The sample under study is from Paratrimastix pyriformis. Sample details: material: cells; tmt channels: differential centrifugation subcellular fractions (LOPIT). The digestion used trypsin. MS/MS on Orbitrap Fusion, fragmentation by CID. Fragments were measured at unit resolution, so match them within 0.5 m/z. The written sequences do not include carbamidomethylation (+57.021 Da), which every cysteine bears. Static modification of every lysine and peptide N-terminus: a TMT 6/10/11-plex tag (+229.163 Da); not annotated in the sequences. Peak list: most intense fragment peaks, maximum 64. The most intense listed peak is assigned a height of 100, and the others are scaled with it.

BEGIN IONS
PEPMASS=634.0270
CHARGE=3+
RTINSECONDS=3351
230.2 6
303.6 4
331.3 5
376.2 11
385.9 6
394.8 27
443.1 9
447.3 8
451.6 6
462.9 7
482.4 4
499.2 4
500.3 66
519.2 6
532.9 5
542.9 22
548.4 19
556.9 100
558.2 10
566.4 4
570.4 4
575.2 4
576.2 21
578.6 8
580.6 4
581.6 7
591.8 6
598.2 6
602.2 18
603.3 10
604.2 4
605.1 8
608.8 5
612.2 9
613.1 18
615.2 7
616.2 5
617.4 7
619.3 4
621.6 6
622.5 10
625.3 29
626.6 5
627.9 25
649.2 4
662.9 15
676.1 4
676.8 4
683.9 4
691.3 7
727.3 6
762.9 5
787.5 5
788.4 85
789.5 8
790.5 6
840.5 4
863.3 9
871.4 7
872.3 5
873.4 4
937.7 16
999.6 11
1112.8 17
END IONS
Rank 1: RTNAAAANLPDEAK
Estimated confidence: confident, 99%
Modified residues: only the fixed ones
Elemental formula: C75[13C]8H140N22[15N]2O26
Calculated monoisotopic mass: 1899.0580 Da
Bonds covered: 6 of 13
Precursor neutral mass: 1899.059 Da
Fragment matches: 556.9 = b9++; 788.4 = y5; 500.3 = b8++; 394.8 = y5++; 662.9 = b11++; 999.6 = b8; 376.2 = y1; 443.1 = b7++; 789.5 = y5 isotope; 447.3 = y2; 727.3 = b12++; 762.9 = b13++